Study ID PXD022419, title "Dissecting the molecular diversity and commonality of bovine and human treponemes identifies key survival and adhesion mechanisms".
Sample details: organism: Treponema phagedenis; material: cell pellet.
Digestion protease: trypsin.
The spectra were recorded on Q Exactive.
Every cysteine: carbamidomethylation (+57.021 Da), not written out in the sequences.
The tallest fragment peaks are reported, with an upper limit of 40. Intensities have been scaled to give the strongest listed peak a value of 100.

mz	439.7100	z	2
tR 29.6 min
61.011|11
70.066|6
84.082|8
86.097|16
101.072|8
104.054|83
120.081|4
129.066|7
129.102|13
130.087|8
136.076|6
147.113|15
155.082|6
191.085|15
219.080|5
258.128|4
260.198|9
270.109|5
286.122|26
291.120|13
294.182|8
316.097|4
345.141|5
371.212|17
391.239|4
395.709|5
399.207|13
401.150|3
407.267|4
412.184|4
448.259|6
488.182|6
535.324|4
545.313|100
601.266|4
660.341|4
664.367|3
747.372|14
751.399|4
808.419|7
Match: MSDPGMIK
Confidence in the match: very high, 99%
Alternative assignments: none found
Modified residues: none; Monoisotopic mass: 877.4038 Da; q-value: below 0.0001; Precursor neutral mass: 877.405 Da
Annotation: y(1) = 147.113, y(2) = 260.198, y(3) = 391.239, y(4) = 448.259, y(5) = 545.313, y(6) = 660.341, y(7) = 747.372, b(2) = 219.080, b(5) = 488.182, y(1)-H2O = 129.102, y(1)-NH3 = 130.087, b(3)-H2O = 316.097, a(2) = 191.085, PG internal = 155.082, DPG internal = 270.109, PGM internal = 286.122, PGMI internal = 399.207, DPGM internal = 401.150, P immonium = 70.066, K-NH3 immonium = 84.082, L/I immonium = 86.097, M immonium = 104.054
Apparently also in the isolation window: AGSEQIFK/2 at m/z 440.23, with b(2) = 129.066, y(2) = 294.182, b(4) = 345.141, y(3) = 407.267, y(4) = 535.324, y(5) = 664.367, y(6) = 751.399, y(7) = 808.419